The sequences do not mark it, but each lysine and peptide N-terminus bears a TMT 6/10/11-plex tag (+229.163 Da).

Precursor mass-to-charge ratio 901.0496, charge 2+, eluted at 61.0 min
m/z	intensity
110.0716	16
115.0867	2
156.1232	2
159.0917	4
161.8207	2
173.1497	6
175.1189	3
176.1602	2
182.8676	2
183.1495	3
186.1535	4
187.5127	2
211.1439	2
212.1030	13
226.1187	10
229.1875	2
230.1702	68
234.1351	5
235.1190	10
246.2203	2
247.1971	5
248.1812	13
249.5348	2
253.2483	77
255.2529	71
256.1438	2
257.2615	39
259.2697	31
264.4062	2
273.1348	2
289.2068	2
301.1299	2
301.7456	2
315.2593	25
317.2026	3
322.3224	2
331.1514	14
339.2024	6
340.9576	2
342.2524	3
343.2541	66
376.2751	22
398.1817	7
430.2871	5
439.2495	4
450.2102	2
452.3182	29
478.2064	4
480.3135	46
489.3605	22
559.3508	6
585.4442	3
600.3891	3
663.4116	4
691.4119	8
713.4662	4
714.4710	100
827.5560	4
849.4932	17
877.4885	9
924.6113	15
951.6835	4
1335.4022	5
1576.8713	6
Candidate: LHPNWPIPQLK
Estimated probability: 0.99
Calculated monoisotopic mass: 1800.0816 Da
Precursor error: +1.7 ppm
Share of listed intensity explained: 61%
Backbone bonds with an ion: 8 of 10
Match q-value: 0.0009
Organism: Pisum sativum
Residues whose order the peaks leave open: P3-N4, P8-Q9
Peak assignments:
110.07 immonium H
159.09 immonium W
183.15 PI-CO internal
211.14 PI internal
212.10 PN internal
226.12 PQ internal
230.17 tag ion
235.12 HP internal
273.13 NW-CO internal
301.13 NW internal
315.26 a1
339.20 IPQ internal
343.25 b1
376.28 y1
398.18 PNW internal
439.25 b5 2+
452.32 a2
480.31 b2
489.36 y2
559.35 b3-H2O
600.39 y3-NH3
663.41 a4
691.41 b4
714.47 y4
827.56 y5
849.49 a5
877.49 b5
924.61 y6

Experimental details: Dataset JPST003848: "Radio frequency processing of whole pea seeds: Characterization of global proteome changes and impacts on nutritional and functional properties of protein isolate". The analysed material came from Lathyrus oleraceus subsp. oleraceus. Recorded for this sample: material: seed protein isolate. Protein cleavage by trypsin. Source instrument: Q Exactive.